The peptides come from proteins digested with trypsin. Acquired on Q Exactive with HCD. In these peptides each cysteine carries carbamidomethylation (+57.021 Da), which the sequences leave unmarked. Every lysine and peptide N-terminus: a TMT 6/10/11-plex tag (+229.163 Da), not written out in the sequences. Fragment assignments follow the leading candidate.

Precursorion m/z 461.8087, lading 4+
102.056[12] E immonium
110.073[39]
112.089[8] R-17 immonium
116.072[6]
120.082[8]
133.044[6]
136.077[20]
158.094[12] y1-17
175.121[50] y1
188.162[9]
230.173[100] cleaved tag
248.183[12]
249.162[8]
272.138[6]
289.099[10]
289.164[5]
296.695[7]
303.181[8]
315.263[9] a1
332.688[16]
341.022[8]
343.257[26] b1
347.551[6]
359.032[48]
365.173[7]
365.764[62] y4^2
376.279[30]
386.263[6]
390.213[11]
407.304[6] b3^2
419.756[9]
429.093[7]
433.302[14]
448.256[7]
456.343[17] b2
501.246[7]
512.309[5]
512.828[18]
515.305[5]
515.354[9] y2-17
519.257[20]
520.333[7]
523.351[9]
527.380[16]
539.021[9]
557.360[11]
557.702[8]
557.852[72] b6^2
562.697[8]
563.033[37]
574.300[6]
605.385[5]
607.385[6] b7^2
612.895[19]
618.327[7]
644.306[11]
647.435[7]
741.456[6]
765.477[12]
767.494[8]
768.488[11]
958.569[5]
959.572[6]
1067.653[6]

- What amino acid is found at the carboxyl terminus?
  Arginine, symbol R.

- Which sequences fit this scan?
  LIKEGDVVKR [very strong, 98%]

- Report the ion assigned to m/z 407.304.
  mz=407.304; ion=b3^2; description=the first 3 residues (LIK), charge 2+